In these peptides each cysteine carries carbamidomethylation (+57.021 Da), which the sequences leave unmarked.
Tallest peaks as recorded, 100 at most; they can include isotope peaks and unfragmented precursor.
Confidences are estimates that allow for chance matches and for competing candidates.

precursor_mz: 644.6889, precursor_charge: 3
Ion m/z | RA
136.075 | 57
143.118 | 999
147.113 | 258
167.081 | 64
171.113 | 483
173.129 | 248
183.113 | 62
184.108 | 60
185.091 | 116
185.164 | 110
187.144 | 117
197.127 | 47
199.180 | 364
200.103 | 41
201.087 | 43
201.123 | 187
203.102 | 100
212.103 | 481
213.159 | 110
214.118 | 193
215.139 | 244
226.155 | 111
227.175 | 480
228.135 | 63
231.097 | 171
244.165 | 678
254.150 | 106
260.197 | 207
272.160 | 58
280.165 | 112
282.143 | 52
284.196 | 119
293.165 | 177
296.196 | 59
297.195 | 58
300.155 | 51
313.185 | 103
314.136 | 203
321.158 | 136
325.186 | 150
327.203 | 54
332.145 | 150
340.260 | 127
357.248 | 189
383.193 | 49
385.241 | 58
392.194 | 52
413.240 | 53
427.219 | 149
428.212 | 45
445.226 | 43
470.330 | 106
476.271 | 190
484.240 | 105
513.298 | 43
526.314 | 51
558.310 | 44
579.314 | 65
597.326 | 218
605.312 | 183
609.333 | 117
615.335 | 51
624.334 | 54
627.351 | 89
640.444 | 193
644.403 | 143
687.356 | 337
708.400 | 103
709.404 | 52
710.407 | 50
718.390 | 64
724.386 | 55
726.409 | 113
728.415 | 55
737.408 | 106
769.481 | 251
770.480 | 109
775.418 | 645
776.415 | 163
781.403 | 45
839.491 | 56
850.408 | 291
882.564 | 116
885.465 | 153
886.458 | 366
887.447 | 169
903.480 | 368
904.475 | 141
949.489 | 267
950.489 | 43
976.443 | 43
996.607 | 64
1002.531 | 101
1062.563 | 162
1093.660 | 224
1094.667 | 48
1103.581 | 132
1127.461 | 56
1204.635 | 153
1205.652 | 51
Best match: AVTETIITTVQGLESELK
Est. probability: 0.99
Lower-ranked matches: none in contention
Intensity explained: 42%
Bond coverage: 13 of 17
Protein match: A-kinase anchoring protein 12 (AKAP12, A0A674GUH2)
Location: 1247-1264
Neutral mass: 1931.045 Da
Order taken from the database: A1-V2, E4-I6, S15-E16
Labelled peaks:
143.118 a2
244.165 a3
775.418 y7
171.113 b2
903.480 y8
886.458 y8-NH3
147.113 y1
597.326 b6-H2O
260.197 y2
314.136 internal TET-H2O
476.271 y4
605.312 y5
776.415 y7 iso1
1204.635 y11
885.465 y8-H2O
332.145 internal TET
904.475 y8 iso1
1103.581 y10
254.150 b3-H2O
484.240 b5-H2O
1002.531 y9
718.390 y6
272.160 b3
728.415 b7
282.143 internal GLE-H2O
615.335 b6
300.155 internal GLE
383.193 b4-H2O
428.212 internal QGLE
445.226 internal TETI
Likely co-fragmented peptide: LLIVYPWTQR, 2+, precursor 644.87. Ions: b2 227.175, b3 340.260, y5 687.356, y7 949.489, y8 1062.563

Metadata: The origin of the sample is Taeniopygia guttata. Gonads dounced in RIPA buffer, 150 µg protein run on NuPAGE gel, 4 molecular-weight fractions per sample, in-gel trypsin digestion, StageTip desalting; EASY-nLC 1200 C18 215-min gradient, Q Exactive HF Top20 DDA, MaxQuant LFQ. The sample: run type: fraction series; extract: RIPA buffer protein extract, SDS-PAGE in-gel tryptic digest. The digest was prepared with trypsin. The peptide ions were fragmented by HCD.